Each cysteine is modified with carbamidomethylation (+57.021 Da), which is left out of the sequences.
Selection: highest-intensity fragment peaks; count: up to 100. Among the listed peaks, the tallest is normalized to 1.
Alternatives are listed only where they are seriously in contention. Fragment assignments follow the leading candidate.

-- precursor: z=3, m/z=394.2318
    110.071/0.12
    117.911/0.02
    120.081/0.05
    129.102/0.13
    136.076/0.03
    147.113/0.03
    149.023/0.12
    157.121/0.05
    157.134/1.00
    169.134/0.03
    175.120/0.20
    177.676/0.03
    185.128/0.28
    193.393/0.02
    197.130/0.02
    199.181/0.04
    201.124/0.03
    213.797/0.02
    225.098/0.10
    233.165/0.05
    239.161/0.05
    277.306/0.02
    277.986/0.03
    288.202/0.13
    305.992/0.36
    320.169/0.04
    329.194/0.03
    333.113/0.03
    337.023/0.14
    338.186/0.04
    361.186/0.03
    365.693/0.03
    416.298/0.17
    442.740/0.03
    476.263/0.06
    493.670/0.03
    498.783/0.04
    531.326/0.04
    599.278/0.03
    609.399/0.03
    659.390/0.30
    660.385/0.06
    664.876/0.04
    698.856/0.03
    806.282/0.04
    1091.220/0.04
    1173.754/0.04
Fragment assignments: 175.120 y1 +R, 288.202 y2 +L, 416.298 y3 +K, 531.326 y4 +D, 659.390 y5 +Q, 498.783 y8²⁺ +LSH, 185.128 b2 +AL, 157.134 a2, 201.124 LS internal, 225.098 SH internal, 110.071 imm H
Top candidate: ALLSHQDKLR (99%)
Modifications: none; Molecular formula: C51H89N17O15; Share of listed intensity explained: 56%; Backbone bonds with an ion: 6 of 9; From protein: E3 ubiquitin-protein ligase HERC2 (HERC2, O95714); Location: 2331-2340; Order taken from the database: A1-L2, L3-H5

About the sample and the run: Species of origin: Homo sapiens. The proteins were cleaved with trypsin. Fragmentation type: HCD.